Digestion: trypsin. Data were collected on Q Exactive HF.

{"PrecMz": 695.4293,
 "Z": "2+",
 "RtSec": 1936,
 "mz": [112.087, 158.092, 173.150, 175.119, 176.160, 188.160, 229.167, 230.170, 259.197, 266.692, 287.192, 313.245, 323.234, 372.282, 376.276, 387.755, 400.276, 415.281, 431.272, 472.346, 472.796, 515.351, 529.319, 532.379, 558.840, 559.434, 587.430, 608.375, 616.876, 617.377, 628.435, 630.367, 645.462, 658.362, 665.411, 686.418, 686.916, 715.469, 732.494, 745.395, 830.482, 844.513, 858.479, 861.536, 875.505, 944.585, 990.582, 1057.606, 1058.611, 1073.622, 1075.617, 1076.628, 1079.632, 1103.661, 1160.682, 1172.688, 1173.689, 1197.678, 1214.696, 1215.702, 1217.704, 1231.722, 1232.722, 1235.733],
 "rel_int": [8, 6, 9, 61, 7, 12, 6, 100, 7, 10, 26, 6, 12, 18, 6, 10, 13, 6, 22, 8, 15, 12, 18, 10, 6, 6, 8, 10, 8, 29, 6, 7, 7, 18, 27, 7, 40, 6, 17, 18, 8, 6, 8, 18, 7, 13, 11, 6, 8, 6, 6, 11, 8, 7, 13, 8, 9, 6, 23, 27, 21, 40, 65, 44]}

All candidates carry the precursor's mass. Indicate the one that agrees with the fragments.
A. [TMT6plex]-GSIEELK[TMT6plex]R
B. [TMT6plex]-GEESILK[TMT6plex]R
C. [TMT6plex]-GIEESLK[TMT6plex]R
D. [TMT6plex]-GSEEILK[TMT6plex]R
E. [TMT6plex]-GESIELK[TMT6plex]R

Chosen: C ([TMT6plex]-GIEESLK[TMT6plex]R).

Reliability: 0.99
Annotation: 175.119 y1, 532.379 y2, 645.462 y3, 732.494 y4, 861.536 y5, 431.272 y5²⁺, 990.582 y6, 1103.661 y7, 287.192 b1, 400.276 b2, 529.319 b3, 658.362 b4, 745.395 b5, 858.479 b6, 608.375 b7²⁺, 158.092 y1-NH3, 515.351 y2-NH3, 628.435 y3-NH3, 715.469 y4-NH3, 844.513 y5-NH3, 259.197 a1, 372.282 a2, 630.367 a4, 830.482 a6, 686.418 prec-H2O²⁺, 686.916 prec-NH3²⁺, 112.087 R-NH3 immonium, 230.170 intact tag